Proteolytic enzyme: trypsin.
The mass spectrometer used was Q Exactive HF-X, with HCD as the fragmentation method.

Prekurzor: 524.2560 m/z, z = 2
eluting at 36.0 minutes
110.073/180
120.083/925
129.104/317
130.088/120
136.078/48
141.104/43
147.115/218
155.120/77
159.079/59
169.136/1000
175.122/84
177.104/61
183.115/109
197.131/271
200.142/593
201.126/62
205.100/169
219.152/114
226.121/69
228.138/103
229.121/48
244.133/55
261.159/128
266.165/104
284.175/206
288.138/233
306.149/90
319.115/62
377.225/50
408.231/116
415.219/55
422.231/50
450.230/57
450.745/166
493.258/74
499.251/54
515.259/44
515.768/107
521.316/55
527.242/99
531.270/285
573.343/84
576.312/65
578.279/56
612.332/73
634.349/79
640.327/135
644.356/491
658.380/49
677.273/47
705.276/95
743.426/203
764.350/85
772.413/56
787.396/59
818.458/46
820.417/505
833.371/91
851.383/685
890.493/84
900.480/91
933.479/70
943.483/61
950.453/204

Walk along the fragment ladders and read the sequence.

The precursor m/z of 524.2560 at charge 2+ translates to a neutral mass of 1046.497 Da.

y ions: C-terminus first, starting mass water plus a proton (19.018):
y1 147.115: +128.097 = K
y2 284.175: +137.060 = H
y3 415.219: +131.044 = M
y4 578.279: +163.060 = Y
y? 764.350: +186.071 = a gap (could be W, or A + D, or E + G, in either order)
y? 851.383: +87.033 = S
y? 950.453: +99.070 = V
Remainder from the last y ion to MH+: 97.05 = P

The steps fix PVS(186.071 Da)YMHK, where a mass stands for residues that they leave open.

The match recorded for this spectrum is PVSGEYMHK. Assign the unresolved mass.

186.071 = GE (calculated 186.064)
Total: 1046.486 Da calculated, 1046.497 Da from the precursor.

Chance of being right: 99%
Peak labels:
169.136	a2
851.383	y7
129.104	y1-H2O
197.131	b2
147.115	y1
284.175	y2
950.453	y8
110.073	imm H
130.088	y1-NH3
266.165	y2-H2O
833.371	y7-H2O
764.350	y6
226.121	internal VSG-H2O
578.279	y4
244.133	internal VSG
415.219	y3
136.078	imm Y